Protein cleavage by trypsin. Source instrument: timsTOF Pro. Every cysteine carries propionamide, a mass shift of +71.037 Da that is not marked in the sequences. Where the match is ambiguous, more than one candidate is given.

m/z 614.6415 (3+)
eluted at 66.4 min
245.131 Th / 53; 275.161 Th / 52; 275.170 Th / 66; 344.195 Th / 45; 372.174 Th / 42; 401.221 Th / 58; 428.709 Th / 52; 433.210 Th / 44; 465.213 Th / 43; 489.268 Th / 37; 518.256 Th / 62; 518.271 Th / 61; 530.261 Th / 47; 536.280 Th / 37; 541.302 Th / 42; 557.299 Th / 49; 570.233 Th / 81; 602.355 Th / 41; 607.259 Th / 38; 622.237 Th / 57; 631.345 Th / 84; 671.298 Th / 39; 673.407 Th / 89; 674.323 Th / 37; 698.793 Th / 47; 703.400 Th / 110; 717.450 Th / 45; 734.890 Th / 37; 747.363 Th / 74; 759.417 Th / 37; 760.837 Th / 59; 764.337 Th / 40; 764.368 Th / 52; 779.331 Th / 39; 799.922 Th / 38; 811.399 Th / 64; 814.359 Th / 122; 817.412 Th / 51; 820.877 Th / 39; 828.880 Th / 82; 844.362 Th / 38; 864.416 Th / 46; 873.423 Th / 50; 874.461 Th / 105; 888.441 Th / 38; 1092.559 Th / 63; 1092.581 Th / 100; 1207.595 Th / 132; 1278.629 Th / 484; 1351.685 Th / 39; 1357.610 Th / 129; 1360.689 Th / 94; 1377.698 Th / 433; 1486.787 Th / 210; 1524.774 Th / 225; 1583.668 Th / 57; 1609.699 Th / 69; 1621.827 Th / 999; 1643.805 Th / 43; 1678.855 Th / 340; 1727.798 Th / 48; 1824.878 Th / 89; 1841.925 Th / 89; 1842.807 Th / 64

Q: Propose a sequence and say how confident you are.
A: YGPFVADFADKLNEQK
Reliability: 99%

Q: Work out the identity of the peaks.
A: 275.170: y_2 | 518.256: y_4 | 631.345: y_5 | 874.461: y_7 | 1092.559: y_9 | 1207.595: y_10 | 1278.629: y_11 | 1377.698: y_12 | 1524.774: y_13 | 1621.827: y_14 | 1678.855: y_15 | 465.213: b_4 | 1360.689: y_12-NH3 | 245.131: int. PF | 344.195: int. PFV | 433.210: int. FVAD | 530.261: int. PFVAD

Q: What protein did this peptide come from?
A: ATP synthase peripheral stalk subunit b, mitochondrial (ATP5PB, P24539), residues 116 to 131.

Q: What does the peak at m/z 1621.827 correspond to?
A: The peak at m/z 1621.827 is the ion y_14, which here means the last 14 residues (PFVADFADKLNEQK), charge 1+.